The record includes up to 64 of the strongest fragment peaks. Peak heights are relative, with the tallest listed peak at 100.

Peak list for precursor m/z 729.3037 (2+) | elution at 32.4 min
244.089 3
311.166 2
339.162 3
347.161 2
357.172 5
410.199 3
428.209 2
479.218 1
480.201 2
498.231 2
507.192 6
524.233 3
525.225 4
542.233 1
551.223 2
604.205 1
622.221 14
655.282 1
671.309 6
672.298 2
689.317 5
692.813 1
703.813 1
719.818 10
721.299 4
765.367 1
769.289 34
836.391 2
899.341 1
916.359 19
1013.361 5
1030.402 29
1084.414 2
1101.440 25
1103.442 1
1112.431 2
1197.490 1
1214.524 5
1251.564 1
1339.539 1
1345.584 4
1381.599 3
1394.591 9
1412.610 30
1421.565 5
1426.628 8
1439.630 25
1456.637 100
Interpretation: ENLANFFDC(cam)GDR 0.99
Mods: carbamidomethylation on C9 | Molecular formula: C61H88N18O22S | Calculated monoisotopic mass: 1456.6041 Da | Error: -7.7 ppm | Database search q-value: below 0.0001 | Organism: Periconia digitata | Neutral mass: 1456.593 Da | Residues whose order the peaks leave open: E1-N2, G10-R12
What each peak is: 244.089 = b2, 339.162 = b3-H2O, 347.161 = y3, 357.172 = b3, 410.199 = b4-H2O, 428.209 = b4, 507.192 = y4, 524.233 = b5-H2O, 525.225 = b5-NH3, 551.223 = y9++, 604.205 = y5-H2O, 622.221 = y5, 671.309 = b6-H2O, 672.298 = b6-NH3, 689.317 = b6, 769.289 = y6, 836.391 = b7, 899.341 = y7-NH3, 916.359 = y7, 1013.361 = y8-NH3, 1030.402 = y8, 1084.414 = y9-NH3, 1101.440 = y9, 1197.490 = y10-NH3, 1214.524 = y10

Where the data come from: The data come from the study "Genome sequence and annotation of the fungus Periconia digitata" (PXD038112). Species sampled: Periconia digitata. Experimental condition: strain: Y3 (CNCM I-4278); material: mycelium. Protease used: trypsin. The mass spectrometer used for acquisition was timsTOF Pro.